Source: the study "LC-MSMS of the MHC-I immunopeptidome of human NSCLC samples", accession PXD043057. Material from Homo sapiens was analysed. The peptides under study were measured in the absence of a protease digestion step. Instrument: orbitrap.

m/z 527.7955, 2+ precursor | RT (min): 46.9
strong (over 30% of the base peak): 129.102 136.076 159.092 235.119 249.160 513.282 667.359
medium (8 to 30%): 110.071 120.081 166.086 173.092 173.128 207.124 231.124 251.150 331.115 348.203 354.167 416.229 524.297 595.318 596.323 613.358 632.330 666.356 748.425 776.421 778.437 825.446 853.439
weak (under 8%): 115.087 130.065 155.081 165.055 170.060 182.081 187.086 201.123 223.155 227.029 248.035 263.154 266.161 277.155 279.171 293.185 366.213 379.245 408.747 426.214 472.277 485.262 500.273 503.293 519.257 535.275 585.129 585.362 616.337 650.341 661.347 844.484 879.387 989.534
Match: YIKHPHLF
Assignment confidence: 0.99
Chemical formula: C53H75N13O10 | Bond coverage: 6 of 7 | Residues whose order the peaks leave open: Y1-I2
Peak identities: 136.076 = imm(Y); 249.160 = a2; 513.282 = y4; 110.071 = imm(H); 120.081 = imm(F); 416.229 = y3; 748.425 = a6; 524.297 = b4-H2O; 348.203 = int(PHL); 778.437 = y6; 776.421 = b6; 166.086 = y1; 500.273 = int(KHPH); 279.171 = y2; 650.341 = y5; 485.262 = int(HPHL); 277.155 = b2; 379.245 = int(IKH)